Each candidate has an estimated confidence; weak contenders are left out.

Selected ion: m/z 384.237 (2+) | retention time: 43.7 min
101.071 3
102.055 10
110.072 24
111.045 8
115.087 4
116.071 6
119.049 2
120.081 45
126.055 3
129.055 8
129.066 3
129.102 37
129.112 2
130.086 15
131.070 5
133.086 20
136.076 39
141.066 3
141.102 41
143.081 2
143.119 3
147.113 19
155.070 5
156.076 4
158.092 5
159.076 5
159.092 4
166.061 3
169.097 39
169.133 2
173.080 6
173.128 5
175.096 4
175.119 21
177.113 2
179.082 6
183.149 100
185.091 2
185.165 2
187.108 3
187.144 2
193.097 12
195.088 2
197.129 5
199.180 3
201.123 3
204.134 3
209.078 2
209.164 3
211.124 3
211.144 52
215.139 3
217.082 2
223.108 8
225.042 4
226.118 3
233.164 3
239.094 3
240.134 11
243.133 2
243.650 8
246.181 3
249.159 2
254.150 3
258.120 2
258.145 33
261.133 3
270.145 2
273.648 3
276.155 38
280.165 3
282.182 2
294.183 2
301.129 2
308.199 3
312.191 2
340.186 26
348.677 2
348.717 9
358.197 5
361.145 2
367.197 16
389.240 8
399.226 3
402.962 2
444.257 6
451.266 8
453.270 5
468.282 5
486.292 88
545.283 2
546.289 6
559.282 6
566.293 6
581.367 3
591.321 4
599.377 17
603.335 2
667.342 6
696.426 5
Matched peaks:
- y1, 147.113
- y2, 276.155
- y3, 389.240
- y4, 486.292
- y4^2+, 243.650
- y5, 599.377
- y6, 696.426
- y6^2+, 348.717
- b2, 169.097
- b3, 282.182
- y1-H2O, 129.102
- y1-NH3, 130.086
- y2-H2O, 258.145
- y4-H2O, 468.282
- y5-H2O, 581.367
- a2, 141.102
- int PLP, 308.199
- int PIE, 340.186
- int LPIE, 453.270
- imm. E, 102.055
Match: APLPIEK
Assignment confidence: 0.99
PTMs: none
Molecular formula: C36H62N8O10
Intensity explained: 41%
Cleavages seen: 6 of 6
Precursor neutral mass: 766.459 Da

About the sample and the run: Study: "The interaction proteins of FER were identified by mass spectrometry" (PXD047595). In terms of species, the sample is from Arabidopsis thaliana. Conditions of this sample: genotype: FER-GFP transgenic; treatment: FER-GFP pull-down. Proteins were digested with trypsin. Peptides were fragmented with HCD and the spectra were recorded on Q Exactive Plus.